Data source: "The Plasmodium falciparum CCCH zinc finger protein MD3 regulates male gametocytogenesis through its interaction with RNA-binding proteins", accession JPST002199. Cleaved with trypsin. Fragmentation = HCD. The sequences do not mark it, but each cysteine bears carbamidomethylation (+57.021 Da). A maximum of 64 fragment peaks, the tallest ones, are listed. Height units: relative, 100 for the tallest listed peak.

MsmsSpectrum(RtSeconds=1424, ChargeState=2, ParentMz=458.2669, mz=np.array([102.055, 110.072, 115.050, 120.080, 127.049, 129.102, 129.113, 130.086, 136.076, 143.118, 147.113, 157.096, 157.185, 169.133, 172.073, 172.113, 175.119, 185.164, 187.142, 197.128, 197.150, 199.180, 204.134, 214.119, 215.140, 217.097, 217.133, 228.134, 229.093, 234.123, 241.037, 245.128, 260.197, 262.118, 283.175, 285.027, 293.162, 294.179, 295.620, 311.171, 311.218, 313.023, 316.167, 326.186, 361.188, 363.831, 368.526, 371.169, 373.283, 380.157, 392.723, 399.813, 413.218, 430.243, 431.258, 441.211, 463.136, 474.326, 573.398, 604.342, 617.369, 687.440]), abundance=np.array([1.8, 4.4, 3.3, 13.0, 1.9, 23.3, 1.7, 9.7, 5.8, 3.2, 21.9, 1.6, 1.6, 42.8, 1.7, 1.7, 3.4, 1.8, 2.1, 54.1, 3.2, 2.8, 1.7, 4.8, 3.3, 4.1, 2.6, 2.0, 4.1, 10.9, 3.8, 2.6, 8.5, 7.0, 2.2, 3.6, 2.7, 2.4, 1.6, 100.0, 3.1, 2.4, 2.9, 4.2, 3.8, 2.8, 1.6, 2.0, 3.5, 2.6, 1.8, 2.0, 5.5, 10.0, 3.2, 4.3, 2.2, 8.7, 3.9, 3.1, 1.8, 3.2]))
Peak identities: y1 +K = 147.11, y2 +L = 260.20, y3 +L = 373.28, y4 +T = 474.33, y5 +V = 573.40, y6 +N = 687.44, b2 +GG = 115.05, b3 +N = 229.09, y1-H2O = 129.10, y1-NH3 = 130.09
Top hit: GGNNVTLLK
Certainty: 90%
PTMs: none | Error: +0.8 ppm | Bond coverage: 7 of 8 | Order taken from the database: none